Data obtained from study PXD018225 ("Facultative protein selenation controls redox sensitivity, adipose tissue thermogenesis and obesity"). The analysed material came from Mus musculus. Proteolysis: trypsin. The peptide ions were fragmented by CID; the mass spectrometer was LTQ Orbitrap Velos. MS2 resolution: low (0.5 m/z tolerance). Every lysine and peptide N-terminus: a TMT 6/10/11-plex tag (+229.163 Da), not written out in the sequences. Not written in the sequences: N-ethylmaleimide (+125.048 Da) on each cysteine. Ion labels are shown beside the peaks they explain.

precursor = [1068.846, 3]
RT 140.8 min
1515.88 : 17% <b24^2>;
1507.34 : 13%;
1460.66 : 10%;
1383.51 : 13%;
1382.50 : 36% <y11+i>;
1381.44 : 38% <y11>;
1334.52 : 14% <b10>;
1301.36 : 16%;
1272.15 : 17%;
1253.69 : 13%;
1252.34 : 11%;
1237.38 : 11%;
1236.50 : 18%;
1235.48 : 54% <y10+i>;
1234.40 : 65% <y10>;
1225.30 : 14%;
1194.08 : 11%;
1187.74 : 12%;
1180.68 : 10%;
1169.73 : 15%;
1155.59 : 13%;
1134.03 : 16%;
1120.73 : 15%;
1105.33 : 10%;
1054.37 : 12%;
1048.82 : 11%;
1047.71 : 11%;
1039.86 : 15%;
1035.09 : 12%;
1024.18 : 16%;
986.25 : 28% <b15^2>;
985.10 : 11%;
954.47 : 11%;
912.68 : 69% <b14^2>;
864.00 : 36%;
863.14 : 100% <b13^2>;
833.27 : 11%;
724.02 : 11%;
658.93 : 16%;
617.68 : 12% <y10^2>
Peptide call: VGVDPDQ[Deamidated]ETYINYVFPCFDSAQSVR
Estimated probability: 0.35
Competing matches: VGVDPDQETYIN[Deamidated]YVFPCFDSAQSVR, 0.20
Positional isomers that this scan does not fully resolve.
Measured neutral mass: 3203.516 Da